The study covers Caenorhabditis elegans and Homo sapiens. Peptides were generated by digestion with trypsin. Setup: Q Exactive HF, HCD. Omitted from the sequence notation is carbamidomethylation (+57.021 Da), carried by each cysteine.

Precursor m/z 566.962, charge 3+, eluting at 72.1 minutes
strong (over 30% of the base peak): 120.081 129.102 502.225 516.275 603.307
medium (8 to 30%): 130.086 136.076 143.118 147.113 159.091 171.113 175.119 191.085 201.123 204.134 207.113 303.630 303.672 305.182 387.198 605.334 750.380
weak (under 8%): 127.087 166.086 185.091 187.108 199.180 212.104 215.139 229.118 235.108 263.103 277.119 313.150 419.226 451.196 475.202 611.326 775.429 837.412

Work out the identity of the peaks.
147.11  y1 +K
204.13  y2 +G
305.18  y3 +T
419.23  y4 +N
516.28  y5 +P
603.31  y6 +S
750.38  y7 +F
837.41  y8 +S
171.11  b2 +GL
775.43  b7
129.10  y1-H2O
130.09  y1-NH3
187.11  y2-NH3
143.12  a2
185.09  internal-SP
207.11  internal-SF-CO
212.10  internal-PN
215.14  internal-LT
235.11  internal-SF
263.10  internal-FD
313.15  internal-PNT
120.08  F immonium

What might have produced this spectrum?
GLKLTFDSSFSPNTGK [high, 99%]

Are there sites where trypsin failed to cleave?
The peptide has 1, after K3.

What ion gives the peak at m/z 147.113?
mz=147.113; ion=y1; description=the last residue (K), charge 1+

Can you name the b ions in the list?
b2 and b7.